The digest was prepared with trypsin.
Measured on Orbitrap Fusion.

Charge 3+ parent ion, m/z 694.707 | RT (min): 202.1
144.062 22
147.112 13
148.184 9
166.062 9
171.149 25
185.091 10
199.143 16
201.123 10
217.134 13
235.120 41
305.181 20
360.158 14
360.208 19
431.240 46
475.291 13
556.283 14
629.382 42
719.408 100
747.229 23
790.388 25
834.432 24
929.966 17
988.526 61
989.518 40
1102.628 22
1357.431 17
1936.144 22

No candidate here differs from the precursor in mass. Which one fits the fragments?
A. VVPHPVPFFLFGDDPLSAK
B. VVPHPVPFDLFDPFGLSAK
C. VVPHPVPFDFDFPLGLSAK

VVPHPVPFDLFDPFGLSAK, candidate B. In terms of matched b and y ions, the counts are 5 for A, 10 for B and 7 for C.

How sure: 99%
Assigned peaks: {"147.112": "y1+", "171.149": "a2+", "199.143": "b2+", "201.123": "y2-NH3+", "217.134": "b4++", "235.120": "int. PH", "305.181": "y3+", "360.158": "int. PFD", "360.208": "y7++", "431.240": "int. VPHP", "475.291": "y5+", "629.382": "b6+", "719.408": "y7+", "834.432": "y8+", "988.526": "b9+"}